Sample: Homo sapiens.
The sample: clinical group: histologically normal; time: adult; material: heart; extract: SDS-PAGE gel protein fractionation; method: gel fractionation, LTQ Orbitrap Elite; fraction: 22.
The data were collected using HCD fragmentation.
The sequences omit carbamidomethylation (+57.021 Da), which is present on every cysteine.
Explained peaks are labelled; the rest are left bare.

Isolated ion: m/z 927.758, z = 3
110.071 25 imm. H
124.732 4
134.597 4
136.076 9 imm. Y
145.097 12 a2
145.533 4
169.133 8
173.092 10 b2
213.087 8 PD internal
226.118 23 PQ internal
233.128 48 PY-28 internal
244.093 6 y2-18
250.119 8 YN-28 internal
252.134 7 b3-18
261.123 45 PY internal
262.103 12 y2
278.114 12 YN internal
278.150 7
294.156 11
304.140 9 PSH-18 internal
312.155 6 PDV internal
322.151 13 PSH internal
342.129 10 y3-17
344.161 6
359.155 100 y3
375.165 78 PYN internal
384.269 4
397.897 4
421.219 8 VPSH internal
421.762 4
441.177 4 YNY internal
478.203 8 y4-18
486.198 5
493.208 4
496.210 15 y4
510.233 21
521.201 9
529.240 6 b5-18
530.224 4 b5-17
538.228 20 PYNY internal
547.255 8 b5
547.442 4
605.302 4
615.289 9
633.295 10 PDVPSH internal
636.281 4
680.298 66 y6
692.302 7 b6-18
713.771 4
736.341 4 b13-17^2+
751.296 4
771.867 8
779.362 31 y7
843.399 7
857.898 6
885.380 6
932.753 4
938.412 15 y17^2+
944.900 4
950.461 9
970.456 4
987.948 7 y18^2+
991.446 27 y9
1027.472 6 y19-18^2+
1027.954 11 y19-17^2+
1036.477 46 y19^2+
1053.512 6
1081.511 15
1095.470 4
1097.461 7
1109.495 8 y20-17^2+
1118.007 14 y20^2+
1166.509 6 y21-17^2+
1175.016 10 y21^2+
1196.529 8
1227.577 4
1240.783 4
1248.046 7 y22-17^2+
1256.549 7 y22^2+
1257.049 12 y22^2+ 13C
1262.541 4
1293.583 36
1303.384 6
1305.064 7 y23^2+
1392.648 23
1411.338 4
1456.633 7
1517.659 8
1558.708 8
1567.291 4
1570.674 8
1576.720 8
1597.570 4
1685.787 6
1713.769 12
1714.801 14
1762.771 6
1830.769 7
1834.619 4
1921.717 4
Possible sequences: {"ATPYNYPVPVRDDGNMPDVPSHPQD": 0.99}
Chemical formula: C121H177N33O41S; Matched intensity: 68%; Bond coverage: 13 of 24; Organism: Homo sapiens; Precursor neutral mass: 2780.252 Da; Order not fixed by the main ion series: A1-T2, P9-M16, P17-D18, P20-S21, Q24-D25